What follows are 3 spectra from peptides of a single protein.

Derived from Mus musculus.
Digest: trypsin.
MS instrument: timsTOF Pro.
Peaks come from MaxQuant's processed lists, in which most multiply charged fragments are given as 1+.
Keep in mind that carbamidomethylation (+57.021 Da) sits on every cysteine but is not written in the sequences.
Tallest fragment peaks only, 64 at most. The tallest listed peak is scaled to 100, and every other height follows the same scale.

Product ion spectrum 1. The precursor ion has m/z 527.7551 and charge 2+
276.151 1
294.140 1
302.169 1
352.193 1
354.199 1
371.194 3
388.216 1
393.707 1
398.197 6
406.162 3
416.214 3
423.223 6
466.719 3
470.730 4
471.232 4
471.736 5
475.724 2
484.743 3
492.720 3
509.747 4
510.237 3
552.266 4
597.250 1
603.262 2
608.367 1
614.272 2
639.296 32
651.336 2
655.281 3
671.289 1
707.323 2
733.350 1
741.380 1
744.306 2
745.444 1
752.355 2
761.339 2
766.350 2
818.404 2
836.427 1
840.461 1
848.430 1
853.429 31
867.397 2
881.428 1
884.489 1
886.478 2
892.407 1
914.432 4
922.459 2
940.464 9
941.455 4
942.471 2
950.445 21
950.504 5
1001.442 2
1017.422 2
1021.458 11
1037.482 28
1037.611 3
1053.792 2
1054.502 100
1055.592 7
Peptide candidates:
#1 NSK[hydroxyisobutyryl]SEFEK 90%
Fragment assignments: 276.151 is y2+ | 388.216 is a3+ | 398.197 is b3-H2O+ | 406.162 is internal-EFE | 416.214 is b3+ | 423.223 is y3+ | 470.730 is y7++ | 471.232 is y7++ 13C | 552.266 is y4+ | 614.272 is b5-H2O+ | 639.296 is y5+ | 761.339 is b6-H2O+ | 853.429 is y6+ | 922.459 is y7-H2O+ | 940.464 is y7+ | 1054.502 is p+

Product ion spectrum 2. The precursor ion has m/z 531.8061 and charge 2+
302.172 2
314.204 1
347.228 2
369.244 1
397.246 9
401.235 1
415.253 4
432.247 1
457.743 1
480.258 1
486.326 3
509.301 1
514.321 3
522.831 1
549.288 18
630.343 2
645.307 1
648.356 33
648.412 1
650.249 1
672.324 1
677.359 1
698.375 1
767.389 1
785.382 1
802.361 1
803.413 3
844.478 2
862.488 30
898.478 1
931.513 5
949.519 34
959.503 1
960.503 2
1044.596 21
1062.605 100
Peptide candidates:
#1 LSK[hydroxyisobutyryl]VSDSLK 90%
Fragment assignments: 302.172 is internal-SK[hydroxyisobutyryl] | 347.228 is y3+ | 397.246 is b3-H2O+ | 415.253 is b3+ | 486.326 is a4+ | 514.321 is b4+ | 549.288 is y5+ | 630.343 is y6-H2O+ | 648.356 is y6+ | 698.375 is b6-H2O+ | 803.413 is b7+ | 844.478 is y7-H2O+ | 862.488 is y7+ | 898.478 is b8-H2O+ | 931.513 is y8-H2O+ | 949.519 is y8+ | 1062.605 is p+

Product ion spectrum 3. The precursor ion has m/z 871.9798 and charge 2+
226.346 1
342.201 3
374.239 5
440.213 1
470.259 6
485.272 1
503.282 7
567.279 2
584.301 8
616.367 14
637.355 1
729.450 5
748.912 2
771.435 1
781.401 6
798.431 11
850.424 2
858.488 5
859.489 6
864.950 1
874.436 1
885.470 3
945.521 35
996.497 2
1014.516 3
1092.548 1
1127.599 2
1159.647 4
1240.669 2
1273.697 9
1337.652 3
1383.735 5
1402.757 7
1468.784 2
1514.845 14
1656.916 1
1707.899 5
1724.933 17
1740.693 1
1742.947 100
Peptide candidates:
#1 LDLQNK[hydroxyisobutyryl]SEILENIK 90%
Fragment assignments: 342.201 is b3+ | 374.239 is y3+ | 470.259 is b4+ | 485.272 is y4-H2O+ | 503.282 is y4+ | 567.279 is b5-NH3+ | 584.301 is b5+ | 616.367 is y5+ | 637.355 is y10++ | 729.450 is y6+ | 748.912 is y12-H2O++ | 781.401 is b6-NH3+ | 798.431 is b6+ | 858.488 is y7+ | 885.470 is b7+ | 945.521 is y8+ | 996.497 is b8-H2O+ | 1014.516 is b8+ | 1127.599 is b9+ | 1159.647 is y9+ | 1240.669 is b10+ | 1273.697 is y10+ | 1383.735 is y11-H2O+ | 1514.845 is y12+ | 1742.947 is p+

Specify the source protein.
Early endosome antigen 1 (Eea1, Q8BL66).

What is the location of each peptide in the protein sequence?
LDLQNKSEILENIK (786-799), LSKVSDSLK (862-870), NSKSEFEK (871-878).

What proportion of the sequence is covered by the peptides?
The peptides include 31 of the 1411 residues of the protein (2%).